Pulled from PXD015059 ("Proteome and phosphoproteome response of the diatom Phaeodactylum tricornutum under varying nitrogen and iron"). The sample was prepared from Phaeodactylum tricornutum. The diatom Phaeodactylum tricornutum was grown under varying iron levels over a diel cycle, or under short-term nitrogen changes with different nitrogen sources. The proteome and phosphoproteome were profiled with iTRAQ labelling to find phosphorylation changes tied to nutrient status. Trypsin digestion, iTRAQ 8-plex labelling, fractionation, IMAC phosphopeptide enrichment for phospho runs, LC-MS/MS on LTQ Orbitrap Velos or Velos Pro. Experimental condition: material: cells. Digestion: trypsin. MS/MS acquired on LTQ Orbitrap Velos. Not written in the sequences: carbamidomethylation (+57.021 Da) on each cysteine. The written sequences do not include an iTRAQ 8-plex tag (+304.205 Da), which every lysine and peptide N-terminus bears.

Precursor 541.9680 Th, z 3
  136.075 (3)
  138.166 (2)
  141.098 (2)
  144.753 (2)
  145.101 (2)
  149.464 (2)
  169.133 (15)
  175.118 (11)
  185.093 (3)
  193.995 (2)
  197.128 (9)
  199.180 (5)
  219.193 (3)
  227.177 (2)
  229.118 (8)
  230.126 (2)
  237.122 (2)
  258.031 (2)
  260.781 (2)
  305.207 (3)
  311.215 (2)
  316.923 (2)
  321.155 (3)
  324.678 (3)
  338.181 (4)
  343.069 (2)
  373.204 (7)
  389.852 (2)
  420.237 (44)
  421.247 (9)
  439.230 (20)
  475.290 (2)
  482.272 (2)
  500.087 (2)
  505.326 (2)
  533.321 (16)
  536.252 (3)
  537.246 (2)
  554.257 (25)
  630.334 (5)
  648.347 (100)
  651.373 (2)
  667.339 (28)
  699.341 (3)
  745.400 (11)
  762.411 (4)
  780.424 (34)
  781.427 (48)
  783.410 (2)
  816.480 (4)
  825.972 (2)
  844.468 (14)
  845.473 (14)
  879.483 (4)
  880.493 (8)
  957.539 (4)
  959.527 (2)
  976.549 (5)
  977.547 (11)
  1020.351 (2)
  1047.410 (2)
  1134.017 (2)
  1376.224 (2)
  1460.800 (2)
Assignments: 175.118 (y1 +R) | 338.181 (y2 +Y) | 439.230 (y3 +T) | 554.257 (y4 +D) | 667.339 (y5 +L) | 780.424 (y6 +L) | 879.483 (y7 +V) | 976.549 (y8 +P) | 420.237 (b1 +D) | 533.321 (b2 +I) | 648.347 (b3 +D) | 745.400 (b4 +P) | 844.468 (b5 +V) | 321.155 (y2-NH3) | 762.411 (y6-H2O) | 630.334 (b3-H2O) | 505.326 (a2) | 169.133 (internal PV-CO) | 197.128 (internal PV) | 229.118 (internal ID) | 136.075 (imm Y) | 845.473 (b5 isotope)
Leading candidate: DIDPVLLDTYR
Estimated confidence: confident, 99%
Monoisotopic mass: 1622.8822 Da
Mass error: -0.0 ppm
Intensity explained: 70%
Protein's organism: Phaeodactylum tricornutum
Neutral mass: 1622.882 Da
Stretches of unproven order: none